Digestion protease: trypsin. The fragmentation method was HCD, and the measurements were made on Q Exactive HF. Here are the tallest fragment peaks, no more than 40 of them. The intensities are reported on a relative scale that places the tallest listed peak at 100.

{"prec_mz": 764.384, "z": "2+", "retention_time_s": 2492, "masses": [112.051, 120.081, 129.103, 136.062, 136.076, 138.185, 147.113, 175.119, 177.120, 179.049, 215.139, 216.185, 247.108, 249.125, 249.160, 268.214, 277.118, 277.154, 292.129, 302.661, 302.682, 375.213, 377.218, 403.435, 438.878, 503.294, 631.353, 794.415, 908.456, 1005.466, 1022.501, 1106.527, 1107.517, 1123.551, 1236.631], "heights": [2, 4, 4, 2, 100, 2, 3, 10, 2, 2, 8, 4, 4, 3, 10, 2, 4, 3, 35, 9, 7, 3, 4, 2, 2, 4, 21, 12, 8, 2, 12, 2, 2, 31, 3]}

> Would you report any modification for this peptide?
No, none to report.

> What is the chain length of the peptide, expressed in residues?
The peptide has 14 residues.

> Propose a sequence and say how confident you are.
GAYITNNYGANTLR (99%)

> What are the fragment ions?
136.076 imm Y
292.129 b3
1123.551 y10
631.353 y6
794.415 y7
1022.501 y9
249.160 int YI-CO
175.119 y1
215.139 int IT
908.456 y8
503.294 y4
1236.631 y11
277.154 int YI
1005.466 y9-NH3
1106.527 y10-NH3

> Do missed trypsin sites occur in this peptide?
There are none.

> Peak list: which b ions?
b3.

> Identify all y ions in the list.
y1, y4, y6, y7, y8, y9, y10 and y11.